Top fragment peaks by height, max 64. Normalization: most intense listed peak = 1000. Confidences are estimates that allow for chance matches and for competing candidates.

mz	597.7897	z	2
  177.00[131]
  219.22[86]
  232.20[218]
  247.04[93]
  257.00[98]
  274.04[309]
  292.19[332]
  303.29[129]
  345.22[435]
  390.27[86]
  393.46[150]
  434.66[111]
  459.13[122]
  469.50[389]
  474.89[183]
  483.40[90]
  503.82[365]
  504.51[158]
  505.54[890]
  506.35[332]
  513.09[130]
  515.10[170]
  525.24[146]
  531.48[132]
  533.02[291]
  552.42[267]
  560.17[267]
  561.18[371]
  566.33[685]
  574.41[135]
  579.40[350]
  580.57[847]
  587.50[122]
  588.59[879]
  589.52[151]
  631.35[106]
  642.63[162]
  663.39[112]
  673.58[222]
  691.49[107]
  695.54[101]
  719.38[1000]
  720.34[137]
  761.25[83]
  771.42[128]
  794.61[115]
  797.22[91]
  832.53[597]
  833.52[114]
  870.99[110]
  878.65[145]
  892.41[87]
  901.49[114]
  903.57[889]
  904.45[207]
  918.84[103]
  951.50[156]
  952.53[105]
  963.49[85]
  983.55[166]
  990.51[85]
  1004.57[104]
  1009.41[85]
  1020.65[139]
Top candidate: [Carbamidomethyl]-FSALDVDSAGR [medium]
Labelled peaks: 232.20 [y2]; 303.29 [y3]; 390.27 [y4]; 719.38 [y7]; 832.53 [y8]; 903.57 [y9]; 990.51 [y10]; 292.19 [b2]; 892.41 [b8]; 963.49 [b9]; 1020.65 [b10]; 345.22 [b3-H2O]; 588.59 [p-H2O^2]; 720.34 [y7 13C]; 833.52 [y8 13C]; 904.45 [y9 13C]

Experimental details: Organism: Serendipita vermifera MAFF 305830. Sample conditions: method: 2D LC-MS/MS, LTQ Orbitrap. Digest: trypsin. Fragments were measured at unit resolution, so match them within 0.5 m/z.